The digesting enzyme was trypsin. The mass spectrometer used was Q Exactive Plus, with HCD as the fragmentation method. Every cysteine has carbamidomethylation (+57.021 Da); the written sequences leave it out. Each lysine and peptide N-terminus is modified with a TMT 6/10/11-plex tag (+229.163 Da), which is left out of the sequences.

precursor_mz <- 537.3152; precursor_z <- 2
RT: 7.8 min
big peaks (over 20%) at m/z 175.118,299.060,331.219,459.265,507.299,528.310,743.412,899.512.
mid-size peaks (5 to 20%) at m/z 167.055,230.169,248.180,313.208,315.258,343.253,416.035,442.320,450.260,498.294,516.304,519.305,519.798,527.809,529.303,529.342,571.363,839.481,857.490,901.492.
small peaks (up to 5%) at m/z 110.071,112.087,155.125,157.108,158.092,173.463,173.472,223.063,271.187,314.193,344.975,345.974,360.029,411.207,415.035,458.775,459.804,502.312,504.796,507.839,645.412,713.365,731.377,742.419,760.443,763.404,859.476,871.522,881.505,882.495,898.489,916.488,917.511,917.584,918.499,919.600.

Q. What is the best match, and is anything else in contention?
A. IVEGDRR
Chance of being right: 0.95

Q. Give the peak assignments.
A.
- 528.310: p-H2O^2+
- 175.118: y1
- 743.412: b5
- 899.512: b6
- 331.219: y2
- 230.169: intact tag
- 450.260: b6^2+
- 343.253: b1
- 571.363: b3
- 442.320: b2
- 315.258: a1
- 313.208: y2-H2O
- 881.505: b6-H2O
- 314.193: y2-NH3
- 871.522: a6
- 713.365: y6-H2O
- 157.108: y1-H2O
- 731.377: y6
- 158.092: y1-NH3
- 112.087: R-NH3 immonium

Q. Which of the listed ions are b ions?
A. b1, b2, b3, b5 and b6.

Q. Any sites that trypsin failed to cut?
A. 1, on the C-terminal side of R6.